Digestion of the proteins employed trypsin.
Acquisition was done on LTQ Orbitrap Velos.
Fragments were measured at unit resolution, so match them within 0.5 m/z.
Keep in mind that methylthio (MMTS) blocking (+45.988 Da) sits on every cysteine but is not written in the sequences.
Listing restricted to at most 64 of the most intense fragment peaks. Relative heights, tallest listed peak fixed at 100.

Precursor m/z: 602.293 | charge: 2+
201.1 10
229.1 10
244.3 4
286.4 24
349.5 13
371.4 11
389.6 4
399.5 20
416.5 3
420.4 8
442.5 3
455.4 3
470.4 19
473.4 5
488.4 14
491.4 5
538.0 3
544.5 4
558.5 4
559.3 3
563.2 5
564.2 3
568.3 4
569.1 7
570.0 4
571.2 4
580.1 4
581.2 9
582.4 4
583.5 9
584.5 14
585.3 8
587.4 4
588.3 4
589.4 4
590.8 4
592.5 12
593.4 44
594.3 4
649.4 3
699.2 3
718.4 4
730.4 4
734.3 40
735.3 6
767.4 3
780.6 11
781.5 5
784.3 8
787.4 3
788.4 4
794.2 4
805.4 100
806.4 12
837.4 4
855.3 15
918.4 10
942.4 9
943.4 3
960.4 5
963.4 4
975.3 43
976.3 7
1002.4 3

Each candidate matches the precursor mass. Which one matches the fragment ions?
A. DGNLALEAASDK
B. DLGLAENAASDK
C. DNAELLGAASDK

B.

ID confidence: 0.99
What each peak is: a2 at 201.1, b2 at 229.1, b3 at 286.4, y3 at 349.5, y4 at 420.4, b5 at 470.4, y10++ at 488.4, y5 at 491.4, b6-H2O at 581.2, b6-H2O 13C at 582.4, y6-H2O at 587.4, y6-NH3 at 588.3, prec-H2O++ at 593.4, y7 at 734.3, y7 13C at 735.3, b8-NH3 at 767.4, b8 at 784.3, y8-H2O at 787.4, y8-NH3 at 788.4, y8 at 805.4, y8 13C at 806.4, b9-H2O at 837.4, b9 at 855.3, y9 at 918.4, b10 at 942.4, b10 13C at 943.4, y10 at 975.3, y10 13C at 976.3